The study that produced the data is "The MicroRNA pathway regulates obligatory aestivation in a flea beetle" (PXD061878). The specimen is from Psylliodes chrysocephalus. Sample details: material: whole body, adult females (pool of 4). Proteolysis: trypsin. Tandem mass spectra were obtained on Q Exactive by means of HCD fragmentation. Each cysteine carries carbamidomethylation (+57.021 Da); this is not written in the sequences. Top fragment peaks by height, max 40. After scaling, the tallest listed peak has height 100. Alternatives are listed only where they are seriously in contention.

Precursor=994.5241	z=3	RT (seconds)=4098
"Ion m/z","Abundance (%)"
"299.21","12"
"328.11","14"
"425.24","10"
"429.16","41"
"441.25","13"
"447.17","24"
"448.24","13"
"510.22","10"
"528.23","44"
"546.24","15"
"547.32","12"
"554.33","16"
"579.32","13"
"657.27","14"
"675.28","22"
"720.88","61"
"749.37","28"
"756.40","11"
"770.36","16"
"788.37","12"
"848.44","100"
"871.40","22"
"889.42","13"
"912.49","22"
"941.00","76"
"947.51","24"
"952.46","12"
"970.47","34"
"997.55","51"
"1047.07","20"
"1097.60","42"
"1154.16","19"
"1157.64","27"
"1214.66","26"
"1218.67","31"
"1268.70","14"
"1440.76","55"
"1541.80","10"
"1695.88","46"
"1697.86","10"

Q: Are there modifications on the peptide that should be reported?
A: No.

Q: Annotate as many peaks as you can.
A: y4 (448.24) | y7 (749.37) | y8 (848.44) | y9 (947.51) | y11 (1157.64) | y11^2 (579.32) | y12 (1214.66) | y14 (1440.76) | y14^2 (720.88) | y15^2 (756.40) | y17 (1695.88) | y18^2 (912.49) | y19^2 (941.00) | y20^2 (997.55) | y21^2 (1047.07) | y22^2 (1097.60) | y24^2 (1218.67) | b4 (447.17) | b5 (546.24) | b6 (675.28) | b7 (788.37) | b8 (889.42) | b15 (1541.80) | b3-H2O (328.11) | b4-H2O (429.16) | b5-H2O (528.23) | b6-H2O (657.27) | b7-H2O (770.36) | b8-H2O (871.40) | b9-H2O (970.47) | int. LGK (299.21)

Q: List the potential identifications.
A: DTETVELTVLGKPSAPEGPLVVSDVTAEK - 99%

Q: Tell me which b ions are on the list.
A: b4, b5, b6, b7, b8 and b15.

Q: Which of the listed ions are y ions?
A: y4, y7, y8, y9, y11, y12, y14, y15, y17, y18, y19, y20, y21, y22 and y24.

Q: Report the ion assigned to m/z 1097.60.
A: The m/z 1097.60 peak is y22^2, meaning the last 22 residues (TVLGKPSAPEGPLVVSDVTAEK), charge 2+.

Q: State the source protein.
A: non-specific serine/threonine protein kinase (PSYICH_LOCUS4557, A0A9P0CR31), residues 2648 to 2676.